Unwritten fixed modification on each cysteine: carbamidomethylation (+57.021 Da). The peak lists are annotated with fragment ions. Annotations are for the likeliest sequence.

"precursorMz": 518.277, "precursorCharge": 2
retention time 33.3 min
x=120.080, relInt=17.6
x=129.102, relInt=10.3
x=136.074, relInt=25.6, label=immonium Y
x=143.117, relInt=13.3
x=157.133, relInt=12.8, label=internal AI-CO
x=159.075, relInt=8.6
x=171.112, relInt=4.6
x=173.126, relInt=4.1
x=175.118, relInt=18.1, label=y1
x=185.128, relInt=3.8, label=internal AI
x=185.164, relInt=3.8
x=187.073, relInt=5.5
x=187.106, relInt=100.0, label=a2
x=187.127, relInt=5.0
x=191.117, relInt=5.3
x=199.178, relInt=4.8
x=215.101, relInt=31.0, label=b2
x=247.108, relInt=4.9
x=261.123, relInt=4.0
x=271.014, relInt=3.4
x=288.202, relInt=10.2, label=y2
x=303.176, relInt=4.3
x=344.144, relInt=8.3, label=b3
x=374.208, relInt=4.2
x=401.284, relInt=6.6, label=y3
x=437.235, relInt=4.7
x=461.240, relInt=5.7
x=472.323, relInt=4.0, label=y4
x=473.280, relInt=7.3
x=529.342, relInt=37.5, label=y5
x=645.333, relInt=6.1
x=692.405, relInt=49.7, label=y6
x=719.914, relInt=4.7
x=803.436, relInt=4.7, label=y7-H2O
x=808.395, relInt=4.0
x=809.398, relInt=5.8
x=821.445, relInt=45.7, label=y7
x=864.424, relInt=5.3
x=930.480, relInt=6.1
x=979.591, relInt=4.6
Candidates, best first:
- DVEYGAILR (99%)
Modified residues: none | Chemical formula: C46H74N12O15 | Calculated mass: 1034.5397 Da | Explained intensity: 69% | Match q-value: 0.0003 | Precursor neutral mass: 1034.539 Da | Residues whose order the peaks leave open: D1-V2

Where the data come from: Cleaved with trypsin. Peptides were fragmented with HCD and the spectra were recorded on Orbitrap Exploris 480.